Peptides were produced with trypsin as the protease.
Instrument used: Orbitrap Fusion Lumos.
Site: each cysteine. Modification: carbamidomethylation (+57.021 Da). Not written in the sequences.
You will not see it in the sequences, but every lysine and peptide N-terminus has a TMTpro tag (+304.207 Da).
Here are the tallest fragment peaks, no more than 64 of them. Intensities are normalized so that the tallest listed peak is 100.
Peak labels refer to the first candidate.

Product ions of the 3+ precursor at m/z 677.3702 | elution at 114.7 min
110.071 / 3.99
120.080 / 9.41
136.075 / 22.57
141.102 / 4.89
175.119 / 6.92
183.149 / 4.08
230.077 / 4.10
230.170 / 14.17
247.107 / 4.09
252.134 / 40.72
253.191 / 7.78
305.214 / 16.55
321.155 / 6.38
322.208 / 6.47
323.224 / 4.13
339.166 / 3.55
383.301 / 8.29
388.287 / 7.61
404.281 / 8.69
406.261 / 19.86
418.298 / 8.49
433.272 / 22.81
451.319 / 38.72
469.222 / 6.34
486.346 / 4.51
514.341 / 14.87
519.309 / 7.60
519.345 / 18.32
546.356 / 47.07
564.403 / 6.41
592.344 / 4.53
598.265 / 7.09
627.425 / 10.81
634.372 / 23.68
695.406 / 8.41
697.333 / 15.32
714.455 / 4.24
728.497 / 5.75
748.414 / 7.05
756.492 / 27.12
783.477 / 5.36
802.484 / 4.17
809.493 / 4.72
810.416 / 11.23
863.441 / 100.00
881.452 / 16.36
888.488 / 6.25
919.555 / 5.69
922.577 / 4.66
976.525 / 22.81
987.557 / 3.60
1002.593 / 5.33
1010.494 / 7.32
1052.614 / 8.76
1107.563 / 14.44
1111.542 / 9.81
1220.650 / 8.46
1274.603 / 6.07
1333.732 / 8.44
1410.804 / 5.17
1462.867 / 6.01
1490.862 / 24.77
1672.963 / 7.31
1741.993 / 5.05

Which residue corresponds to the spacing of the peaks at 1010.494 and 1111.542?
The peaks are 101.048 apart, matching threonine (T) with residue mass 101.048.

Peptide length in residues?
It has 14 residues.

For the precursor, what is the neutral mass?
2029.089 Da, found by subtracting 1.00728 from the m/z and multiplying the difference by 3.

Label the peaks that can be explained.
- 175.119: y_1
- 469.222: y_3
- 598.265: y_4
- 697.333: y_5
- 810.416: y_6
- 881.452: y_7
- 1010.494: y_8
- 1111.542: y_9
- 1274.603: y_10
- 433.272: b_1
- 546.356: b_2
- 756.492: b_4
- 919.555: b_5
- 321.155: y_2-NH3
- 863.441: y_7-H2O
- 1002.593: b_6-H2O
- 728.497: a_4
- 136.075: imm(Y)
- 305.214: cleaved tag

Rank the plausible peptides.
  QLPIYTEAIVEMYR, probability 0.99

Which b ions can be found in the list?
b1, b2, b4 and b5.